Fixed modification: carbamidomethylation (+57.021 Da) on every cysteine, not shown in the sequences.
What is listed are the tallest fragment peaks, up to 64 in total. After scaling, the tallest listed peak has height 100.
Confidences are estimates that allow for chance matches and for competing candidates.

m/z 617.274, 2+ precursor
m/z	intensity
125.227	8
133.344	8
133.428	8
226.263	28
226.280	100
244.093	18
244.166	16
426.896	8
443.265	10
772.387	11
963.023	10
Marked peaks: y2 +PK = 244.166; y4 +AQ = 443.265; y7 +DVD = 772.387; b3 +AGD = 244.093
Peptide call: AGDAM[+15.9949]DVDAQPK
Conf.: probable
Also possible: none
Modifications: oxidation on M5; Matched intensity: 25%; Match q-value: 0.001; Protein: Signal recognition particle subunit SRP72 (CHLRE_03g182500v5, A8JH66); Order not shown by the fragments: A1-D3, A4-M5, D6-D8, A9-Q10, P11-K12

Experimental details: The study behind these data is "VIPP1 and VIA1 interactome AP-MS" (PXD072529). Organisms in this study: Synechocystis sp. PCC 6803 and Chlamydomonas reinhardtii. The sample: extract: co-immunoprecipitation eluate, in-gel trypsin digest. Digestion of the proteins employed trypsin. Fragmentation was carried out by HCD.